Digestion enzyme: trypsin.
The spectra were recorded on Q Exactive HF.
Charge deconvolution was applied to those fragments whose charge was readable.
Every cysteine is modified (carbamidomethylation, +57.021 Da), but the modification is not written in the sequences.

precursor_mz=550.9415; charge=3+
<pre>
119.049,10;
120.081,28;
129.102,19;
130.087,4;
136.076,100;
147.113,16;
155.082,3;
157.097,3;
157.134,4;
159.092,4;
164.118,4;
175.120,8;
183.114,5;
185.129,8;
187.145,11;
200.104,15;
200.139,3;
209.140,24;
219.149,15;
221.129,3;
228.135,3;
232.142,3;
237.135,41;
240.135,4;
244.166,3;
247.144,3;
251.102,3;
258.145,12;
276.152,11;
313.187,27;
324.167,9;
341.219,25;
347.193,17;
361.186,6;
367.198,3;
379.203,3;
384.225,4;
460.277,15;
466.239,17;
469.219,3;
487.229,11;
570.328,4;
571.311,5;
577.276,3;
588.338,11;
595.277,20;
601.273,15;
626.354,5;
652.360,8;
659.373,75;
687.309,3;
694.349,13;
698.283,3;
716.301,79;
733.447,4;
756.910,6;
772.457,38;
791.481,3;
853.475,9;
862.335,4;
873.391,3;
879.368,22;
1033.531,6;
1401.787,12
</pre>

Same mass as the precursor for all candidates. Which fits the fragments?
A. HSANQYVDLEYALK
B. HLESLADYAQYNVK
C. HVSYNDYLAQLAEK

Choice C, HVSYNDYLAQLAEK. Matched b and y fragment ions: 1 for A, 1 for B and 13 for C.

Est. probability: 99%
Peak identities: 129.102 y(1)-H2O; 130.087 y(1)-NH3; 136.076 imm. Y; 147.113 y(1); 157.134 internal LA-CO; 185.129 internal LA; 200.104 internal AQ; 209.140 a(2); 237.135 b(2); 251.102 internal SY; 258.145 y(2)-H2O; 276.152 y(2); 313.187 internal LAQ; 324.167 b(3); 347.193 y(3); 384.225 internal AQLA; 460.277 y(4); 469.219 b(4)-H2O; 487.229 b(4); 570.328 y(5)-H2O; 571.311 y(5)-NH3; 588.338 y(5); 601.273 b(5); 659.373 y(6); 698.283 b(6)-H2O; 716.301 b(6); 772.457 y(7); 862.335 b(7)-NH3; 879.368 b(7); 1033.531 y(9)-NH3